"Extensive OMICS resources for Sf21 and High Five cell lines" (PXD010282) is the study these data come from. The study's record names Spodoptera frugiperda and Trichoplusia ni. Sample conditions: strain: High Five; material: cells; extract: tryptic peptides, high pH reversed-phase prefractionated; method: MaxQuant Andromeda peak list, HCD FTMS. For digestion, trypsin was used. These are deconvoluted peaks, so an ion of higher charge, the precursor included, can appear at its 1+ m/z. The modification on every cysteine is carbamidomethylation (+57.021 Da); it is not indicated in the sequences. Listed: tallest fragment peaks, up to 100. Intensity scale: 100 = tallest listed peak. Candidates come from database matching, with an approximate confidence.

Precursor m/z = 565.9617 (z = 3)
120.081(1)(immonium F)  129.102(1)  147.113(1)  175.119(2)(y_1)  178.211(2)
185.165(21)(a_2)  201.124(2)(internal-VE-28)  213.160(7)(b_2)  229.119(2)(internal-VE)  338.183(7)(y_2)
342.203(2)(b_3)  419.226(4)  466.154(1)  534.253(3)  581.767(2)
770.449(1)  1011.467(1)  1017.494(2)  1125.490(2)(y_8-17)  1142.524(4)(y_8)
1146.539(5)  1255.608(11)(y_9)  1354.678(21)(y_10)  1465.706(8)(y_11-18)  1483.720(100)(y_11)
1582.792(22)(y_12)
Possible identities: {"LVEVLNFEREEYR": 0.99}
Mods: none; Intensity explained: 90%; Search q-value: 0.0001; Organism: Trichoplusia ni; Residues whose order the peaks leave open: N6-E11